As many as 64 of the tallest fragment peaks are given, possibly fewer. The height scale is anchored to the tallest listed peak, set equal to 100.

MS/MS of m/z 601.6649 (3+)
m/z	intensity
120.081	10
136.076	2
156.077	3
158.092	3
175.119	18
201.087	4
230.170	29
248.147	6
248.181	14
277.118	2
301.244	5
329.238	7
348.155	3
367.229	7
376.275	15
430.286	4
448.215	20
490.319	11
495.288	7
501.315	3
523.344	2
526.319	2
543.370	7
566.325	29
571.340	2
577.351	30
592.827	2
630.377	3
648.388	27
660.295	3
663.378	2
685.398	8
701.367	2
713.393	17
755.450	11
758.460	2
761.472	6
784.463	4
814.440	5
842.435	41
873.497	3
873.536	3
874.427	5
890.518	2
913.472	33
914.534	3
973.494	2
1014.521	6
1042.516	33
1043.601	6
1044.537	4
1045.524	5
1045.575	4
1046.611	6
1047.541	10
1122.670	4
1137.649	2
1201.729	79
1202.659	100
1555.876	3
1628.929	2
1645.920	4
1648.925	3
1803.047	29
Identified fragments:
120.081: immonium F
230.170: cleaved tag
248.147: b2(2+)
348.155: int AFE
367.229: b1
376.275: y1
490.319: y2
495.288: b2
566.325: b3
577.351: y3
630.377: y4-18
648.388: y4
685.398: a4
713.393: b4
761.472: y5
814.440: a5
842.435: b5
890.518: y6
913.472: b6
1014.521: a7
1042.516: b7
Peptide: [+229.1629]-HQAFEAEIASNK[+229.1629]
Chance of being right: 99%
Other candidates: n/a
PTMs: a TMT 6/10/11-plex tag on the N-terminus and a TMT 6/10/11-plex tag on K12
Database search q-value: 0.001
Precursor neutral mass: 1801.973 Da
Residues the ladder does not order: none

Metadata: Experimental condition: organism: Eulimnogammarus cyaneus; material: whole body; mixed conditions: heat shock (24.6 °C, 24 h), control 6 °C before and after exposition, pooled reference. Protein digestion was performed with trypsin. Acquired on Q Exactive. These are deconvoluted peaks, so an ion of higher charge, the precursor included, can appear at its 1+ m/z.